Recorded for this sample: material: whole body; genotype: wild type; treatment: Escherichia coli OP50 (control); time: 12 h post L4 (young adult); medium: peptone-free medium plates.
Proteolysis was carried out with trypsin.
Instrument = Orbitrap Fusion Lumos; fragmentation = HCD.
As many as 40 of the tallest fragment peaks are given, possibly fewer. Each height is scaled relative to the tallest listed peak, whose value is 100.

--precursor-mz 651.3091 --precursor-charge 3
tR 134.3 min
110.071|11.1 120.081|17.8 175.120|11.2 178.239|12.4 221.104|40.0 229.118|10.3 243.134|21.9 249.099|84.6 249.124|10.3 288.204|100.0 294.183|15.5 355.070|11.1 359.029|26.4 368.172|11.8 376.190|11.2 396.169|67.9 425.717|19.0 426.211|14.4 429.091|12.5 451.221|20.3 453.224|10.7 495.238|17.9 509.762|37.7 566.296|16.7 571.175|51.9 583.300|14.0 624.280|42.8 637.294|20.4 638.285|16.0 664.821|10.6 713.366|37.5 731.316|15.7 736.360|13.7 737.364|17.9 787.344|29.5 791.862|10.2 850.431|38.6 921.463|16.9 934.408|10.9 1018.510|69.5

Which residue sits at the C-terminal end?
It is arginine (R).

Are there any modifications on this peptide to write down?
Yes. The peptide carries the following: cyclisation to pyroglutamate on the N-terminus.

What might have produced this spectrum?
  [Gln->pyro-Glu]-QHFVEYFPAHFYDLR (almost certain, 99%)

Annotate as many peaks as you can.
mz,ion
110.07,imm(H)
120.08,imm(F)
175.12,y1+
221.10,a2+
229.12,int VE
249.10,b2+
288.20,y2+
368.17,a3+
376.19,int FVE
396.17,b3+
425.72,y6++
453.22,int FPAH
495.24,b4+
509.76,y8++
566.30,y4+
583.30,y9++
624.28,b5+
664.82,y10++
713.37,y5+
731.32,int PAHFYD
787.34,b6+
850.43,y6+
921.46,y7+
934.41,b7+
1018.51,y8+

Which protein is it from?
ATP synthase subunit d, mitochondrial (atp-5, Q17763), residues 139 to 153.

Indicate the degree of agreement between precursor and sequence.
Theory gives m/z 651.3090; the error is then +0.1 ppm.